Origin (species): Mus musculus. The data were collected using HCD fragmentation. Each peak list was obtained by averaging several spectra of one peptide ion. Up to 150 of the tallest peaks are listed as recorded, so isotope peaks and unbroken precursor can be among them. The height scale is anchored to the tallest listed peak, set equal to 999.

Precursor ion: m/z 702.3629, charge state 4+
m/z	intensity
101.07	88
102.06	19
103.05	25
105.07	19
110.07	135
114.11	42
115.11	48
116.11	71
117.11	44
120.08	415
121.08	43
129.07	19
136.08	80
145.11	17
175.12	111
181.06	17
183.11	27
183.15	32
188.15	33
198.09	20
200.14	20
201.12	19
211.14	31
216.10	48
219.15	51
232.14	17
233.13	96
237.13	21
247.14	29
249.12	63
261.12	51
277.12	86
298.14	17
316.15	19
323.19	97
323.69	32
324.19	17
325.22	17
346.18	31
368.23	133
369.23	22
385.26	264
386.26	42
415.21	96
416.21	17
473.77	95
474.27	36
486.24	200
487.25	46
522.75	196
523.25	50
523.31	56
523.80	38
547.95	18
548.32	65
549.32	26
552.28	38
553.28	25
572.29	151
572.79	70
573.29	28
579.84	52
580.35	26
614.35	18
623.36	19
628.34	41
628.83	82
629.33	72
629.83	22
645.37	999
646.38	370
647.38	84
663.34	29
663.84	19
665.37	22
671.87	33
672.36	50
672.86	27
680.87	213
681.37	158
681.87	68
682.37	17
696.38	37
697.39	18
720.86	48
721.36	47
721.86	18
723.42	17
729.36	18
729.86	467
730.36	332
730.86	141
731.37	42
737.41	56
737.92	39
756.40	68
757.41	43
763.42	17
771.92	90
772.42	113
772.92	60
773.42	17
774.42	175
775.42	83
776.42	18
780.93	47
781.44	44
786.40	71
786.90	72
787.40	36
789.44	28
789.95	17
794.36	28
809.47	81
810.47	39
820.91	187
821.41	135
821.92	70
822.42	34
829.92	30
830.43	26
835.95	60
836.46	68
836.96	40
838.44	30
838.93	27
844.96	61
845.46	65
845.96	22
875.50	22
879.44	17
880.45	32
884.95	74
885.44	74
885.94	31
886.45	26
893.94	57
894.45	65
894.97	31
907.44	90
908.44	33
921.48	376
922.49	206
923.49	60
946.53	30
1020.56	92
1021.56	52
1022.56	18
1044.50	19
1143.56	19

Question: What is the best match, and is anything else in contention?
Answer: (itraq4)-SNS(ph)APLIHVLSDLSQVFEPYPLR
Probability correct: 98%

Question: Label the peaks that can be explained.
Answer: 101.07 (Q immonium), 102.06 (E immonium), 110.07 (H immonium), 114.11 (tag reporter), 115.11 (tag reporter), 116.11 (tag reporter), 117.11 (tag reporter), 120.08 (F immonium), 121.08 (F immonium+i), 136.08 (Y immonium), 145.11 (whole tag), 175.12 (y(1)), 183.11 (internal LS-18), 183.15 (internal PL-28), 198.09 (internal SQ-18), 201.12 (internal LS), 211.14 (internal PL), 216.10 (internal SQ), 219.15 (internal VF-28), 232.14 (b(1)), 233.13 (internal PY-28), 237.13 (internal HV), 247.14 (internal VF), 249.12 (internal FE-28), 261.12 (internal PY), 277.12 (internal FE), 298.14 (internal LSD-18), 316.15 (internal LSD), 323.19 (y(5)^2), 323.69 (y(5)^2+i), 324.19 (y(5)^2+2i), 346.18 (b(2)), 368.23 (y(3)-17), 369.23 (y(3)-17+i), 385.26 (y(3)), 386.26 (y(3)+i), 415.21 (b(3)-98), 416.21 (b(3)-98+i), 473.77 (b(8)-98^2), 474.27 (b(8)-98^2+i), 486.24 (b(4)-98), 487.25 (b(4)-98+i), 522.75 (b(8)^2), 523.25 (b(8)^2+i), 523.31 (b(9)-98^2), 523.80 (b(9)-98^2+i), 548.32 (y(4)), 549.32 (y(4)+i), 572.29 (b(9)^2), 572.79 (b(9)^2+i), 573.29 (b(9)^2+2i), 579.84 (b(10)-98^2), 580.35 (b(10)-98^2+i), 623.36 (b(11)-98^2), 628.34 (y(5)-17), 628.83 (b(10)^2), 629.33 (b(10)^2+i), 629.83 (b(10)^2+2i), 645.37 (y(5)), 646.38 (y(5)+i), 647.38 (y(5)+2i), 663.34 (b(11)-18^2), 663.84 (b(11)-18^2+i), 680.87 (b(12)-98^2), 681.37 (b(12)-98^2+i), 681.87 (b(12)-98^2+2i), 682.37 (b(12)-98^2+3i), 696.38 (b(6)-98), 697.39 (b(6)-98+i), 720.86 (b(12)-18^2), 721.36 (b(12)-18^2+i), 721.86 (b(12)-18^2+2i), 729.86 (b(12)^2), 730.36 (b(12)^2+i), 730.86 (b(12)^2+2i), 731.37 (b(12)^2+3i), 737.41 (b(13)-98^2), 737.92 (b(13)-98^2+i), 756.40 (y(6)-18), 757.41 (y(6)-18+i), 774.42 (y(6)), 775.42 (y(6)+i), 776.42 (y(6)+2i), 780.93 (b(14)-98^2), 781.44 (b(14)-98^2+i), 786.40 (b(13)^2), 786.90 (b(13)^2+i), 787.40 (b(13)^2+2i), 794.36 (b(6)), 809.47 (b(7)-98), 810.47 (b(7)-98+i), 820.91 (b(14)-18^2), 821.41 (b(14)-18^2+i), 821.92 (b(14)-18^2+2i), 822.42 (b(14)-18^2+3i), 829.92 (b(14)^2), 830.43 (b(14)^2+i), 844.96 (b(15)-98^2), 845.46 (b(15)-98^2+i), 845.96 (b(15)-98^2+2i), 879.44 (a(7)), 884.95 (b(15)-18^2), 885.44 (b(15)-18^2+i), 885.94 (b(15)-18^2+2i), 886.45 (b(15)-18^2+3i), 893.94 (b(15)^2), 894.45 (b(15)^2+i), 907.44 (b(7)), 908.44 (b(7)+i), 921.48 (y(7)), 922.49 (y(7)+i), 923.49 (y(7)+2i), 946.53 (b(8)-98), 1020.56 (y(8)), 1021.56 (y(8)+i), 1022.56 (y(8)+2i), 1044.50 (b(8)), 1143.56 (b(9))

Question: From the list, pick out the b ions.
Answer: b1, b2, b6, b7, b8, b9, b10, b12, b13, b14 and b15.